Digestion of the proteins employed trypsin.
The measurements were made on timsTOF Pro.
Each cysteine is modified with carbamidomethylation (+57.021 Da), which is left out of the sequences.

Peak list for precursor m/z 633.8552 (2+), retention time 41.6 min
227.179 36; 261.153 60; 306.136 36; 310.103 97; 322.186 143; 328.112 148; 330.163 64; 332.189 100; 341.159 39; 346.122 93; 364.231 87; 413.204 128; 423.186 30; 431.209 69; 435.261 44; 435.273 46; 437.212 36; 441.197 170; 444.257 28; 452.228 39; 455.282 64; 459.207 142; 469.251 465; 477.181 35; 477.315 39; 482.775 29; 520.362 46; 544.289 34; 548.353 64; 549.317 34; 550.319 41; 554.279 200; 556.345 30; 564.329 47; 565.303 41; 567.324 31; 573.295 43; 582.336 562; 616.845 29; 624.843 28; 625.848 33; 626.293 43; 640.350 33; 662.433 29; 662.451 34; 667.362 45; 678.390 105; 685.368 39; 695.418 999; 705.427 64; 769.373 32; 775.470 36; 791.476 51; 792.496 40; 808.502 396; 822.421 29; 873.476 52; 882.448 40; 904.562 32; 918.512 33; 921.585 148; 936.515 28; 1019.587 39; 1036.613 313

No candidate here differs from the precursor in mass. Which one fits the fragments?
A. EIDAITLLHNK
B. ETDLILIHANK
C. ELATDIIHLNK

Answer: B

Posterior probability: 0.99
Annotated peaks:
261.153	y2
322.186	int IHA
328.112	b3-H2O
330.163	int TDL
332.189	y3
346.122	b3
364.231	int LIH
431.209	a4
435.273	int LIHA
441.197	b4-H2O
452.228	y4-NH3
455.282	int DLIL
459.207	b4
469.251	y4
477.315	int ILIH
554.279	b5-H2O
565.303	y5-NH3
582.336	y5
624.843	precursor-H2O++
667.362	b6-H2O
678.390	y6-NH3
685.368	b6
695.418	y6
791.476	y7-NH3
808.502	y7
904.562	y8-NH3
921.585	y8
1019.587	y9-NH3
1036.613	y9